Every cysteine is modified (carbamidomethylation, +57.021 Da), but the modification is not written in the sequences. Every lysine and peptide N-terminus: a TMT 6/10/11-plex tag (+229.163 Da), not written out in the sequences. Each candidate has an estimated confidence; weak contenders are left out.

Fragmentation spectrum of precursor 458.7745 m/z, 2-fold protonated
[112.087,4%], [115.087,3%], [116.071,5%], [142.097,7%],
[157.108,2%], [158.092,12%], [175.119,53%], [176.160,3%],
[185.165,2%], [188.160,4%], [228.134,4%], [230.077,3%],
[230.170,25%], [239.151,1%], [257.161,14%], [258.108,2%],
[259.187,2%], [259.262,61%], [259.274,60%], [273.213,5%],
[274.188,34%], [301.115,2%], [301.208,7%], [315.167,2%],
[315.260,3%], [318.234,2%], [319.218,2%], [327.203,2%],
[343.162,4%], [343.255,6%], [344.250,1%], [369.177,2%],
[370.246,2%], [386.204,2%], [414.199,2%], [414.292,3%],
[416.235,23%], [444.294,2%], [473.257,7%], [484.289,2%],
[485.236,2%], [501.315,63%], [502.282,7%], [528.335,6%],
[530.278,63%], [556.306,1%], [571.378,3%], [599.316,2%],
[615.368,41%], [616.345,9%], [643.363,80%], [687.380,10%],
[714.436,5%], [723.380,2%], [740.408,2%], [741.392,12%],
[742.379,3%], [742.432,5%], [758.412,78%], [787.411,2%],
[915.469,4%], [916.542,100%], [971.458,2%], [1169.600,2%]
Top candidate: ADGGLVR, 0.99
Chemical formula: C36[13C]4H70N11[15N]O12
Theoretical neutral mass: 915.5341 Da
Mass error: +0.4 ppm
Intensity explained: 65%
Bonds covered: 6 of 6
Source protein: Uncharacterized oxidoreductase YvaG (yvaG, O32229)
Position in protein: 255-261
Organism: Bacillus subtilis
Measured neutral mass: 915.534 Da
Order not shown by the fragments: none
Interpreted peaks:
  112.087 imm R-NH3
  157.108 y1-H2O
  158.092 y1-NH3
  175.119 y1
  228.134 internal GGL
  230.077 internal DGG
  230.170 tag ion
  257.161 y2-NH3
  273.213 a1
  274.188 y2
  301.208 b1
  327.203 internal GGLV
  343.162 internal DGGL
  370.246 y3-NH3
  416.235 b2
  444.294 y4
  473.257 b3
  484.289 y5-NH3
  501.315 y5
  502.282 a4
  530.278 b4
  599.316 y6-NH3
  615.368 a5
  616.345 y6
  643.363 b5
  714.436 a6
  742.432 b6
  916.542 parent

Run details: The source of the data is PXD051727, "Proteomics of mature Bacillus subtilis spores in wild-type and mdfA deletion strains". Taxon: Bacillus subtilis PY79. Experimental condition: strain: PY79; material: mature spores; extract: high pH reversed-phase peptide fraction; fraction: 2. Proteins were digested with trypsin. Spectrometer: Orbitrap Fusion.